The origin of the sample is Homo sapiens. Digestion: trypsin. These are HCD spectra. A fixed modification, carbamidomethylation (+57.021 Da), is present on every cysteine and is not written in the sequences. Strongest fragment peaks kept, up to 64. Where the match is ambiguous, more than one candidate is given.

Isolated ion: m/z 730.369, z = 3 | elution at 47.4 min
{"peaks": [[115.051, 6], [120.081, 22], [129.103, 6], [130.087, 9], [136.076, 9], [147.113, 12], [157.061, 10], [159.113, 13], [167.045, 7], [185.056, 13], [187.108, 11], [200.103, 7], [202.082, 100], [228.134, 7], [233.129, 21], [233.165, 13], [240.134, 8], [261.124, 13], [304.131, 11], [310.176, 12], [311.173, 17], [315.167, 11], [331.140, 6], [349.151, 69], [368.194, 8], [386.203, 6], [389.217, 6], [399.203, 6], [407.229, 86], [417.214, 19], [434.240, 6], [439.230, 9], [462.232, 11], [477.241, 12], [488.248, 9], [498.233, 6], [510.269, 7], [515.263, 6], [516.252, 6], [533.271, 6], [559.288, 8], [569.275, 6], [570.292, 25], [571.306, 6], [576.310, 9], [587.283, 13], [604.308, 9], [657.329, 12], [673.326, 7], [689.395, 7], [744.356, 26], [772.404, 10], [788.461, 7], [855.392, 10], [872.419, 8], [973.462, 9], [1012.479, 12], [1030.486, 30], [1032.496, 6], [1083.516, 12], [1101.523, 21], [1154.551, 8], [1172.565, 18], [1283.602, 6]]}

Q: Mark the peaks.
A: y1 +K (147.11), y2 +Y (310.18), y3 +P (407.23), y4 +Y (570.29), y5 +S (657.33), y6 +S (744.36), y7 +Q (872.42), y8 +T (973.46), y9 +G (1030.49), y10 +A (1101.52), y11 +A (1172.57), b2 +SN (202.08), b3 +F (349.15), b4 +I (462.23), b5 +A (533.27), b6 +A (604.31), y1-H2O (129.10), y1-NH3 (130.09), y3-H2O (389.22), y7-NH3 (855.39), y9-H2O (1012.48), y10-H2O (1083.52), y11-H2O (1154.55), y12-NH3 (1283.60), b2-NH3 (185.06), b3-H2O (331.14), b5-H2O (515.26), b5-NH3 (516.25), b6-NH3 (587.28), b8-H2O (772.40), a4 (434.24), a6 (576.31), VS-CO internal (159.11), VS internal (187.11), QA internal (200.10), VQ internal (228.13), YP-CO internal (233.13), YP internal (261.12), SVQ internal (315.17), SVQA internal (386.20), immonium F (120.08), immonium Y (136.08)

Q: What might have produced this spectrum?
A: {"SNFIAAVSVQAAGTQSSYPYK": 0.99}

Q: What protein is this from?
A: Ribokinase (RBKS, Q9H477), residues 294 to 314.

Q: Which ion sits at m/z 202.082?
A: The ion at m/z 202.082 is b2, corresponding to the first 2 residues (SN), charge 1+.

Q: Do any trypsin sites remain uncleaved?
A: Missed sites: 0.

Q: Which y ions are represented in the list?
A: y1, y2, y3, y4, y5, y6, y7, y8, y9, y10 and y11.